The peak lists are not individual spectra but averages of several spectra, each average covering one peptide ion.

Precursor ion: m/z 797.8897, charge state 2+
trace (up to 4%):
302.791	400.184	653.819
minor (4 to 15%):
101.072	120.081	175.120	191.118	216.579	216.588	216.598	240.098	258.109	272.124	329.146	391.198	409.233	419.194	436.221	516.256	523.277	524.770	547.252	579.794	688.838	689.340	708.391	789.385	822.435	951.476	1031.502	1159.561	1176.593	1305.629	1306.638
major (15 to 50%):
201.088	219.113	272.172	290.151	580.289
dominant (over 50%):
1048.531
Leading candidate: FAAEQPENGKNHPR
Est. probability: 0.99
Modifications: none | Theoretical neutral mass: 1593.7648 Da | From protein: Respiratory nitrate reductase 1 alpha chain (narG, P09152) | Residues: 695-708 | Protein's organism: Escherichia coli | Order not shown by the fragments: F1-A2, G9-K10
Explained peaks: y9 = 1048.531, b2 = 219.113, y2 = 272.172, b3 = 290.151, internal AE = 201.088, y10-NH3²⁺ = 580.289, y9²⁺ = 524.770, immonium F = 120.081, b4 = 419.194, y9-NH3 = 1031.502, a2 = 191.118, precursor-NH3²⁺ = 789.385, y3 = 409.233, y7 = 822.435, y10 = 1176.593, y6 = 708.391, internal AEQ = 329.146, internal EQ = 258.109, y10-H2O²⁺ = 579.794, y4 = 523.277, y8 = 951.476, y12²⁺ iso1 = 689.340, y9-NH3²⁺ = 516.256, internal EQ-H2O = 240.098, a4 = 391.198, y10-NH3 = 1159.561, b5 = 547.252, y11 iso1 = 1306.638, y1 = 175.120, y11 = 1305.629, y12²⁺ = 688.838, internal AAE = 272.124, immonium Q = 101.072, internal AAEQ = 400.184

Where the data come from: Organism of origin: Escherichia coli. Precursors were fragmented using HCD.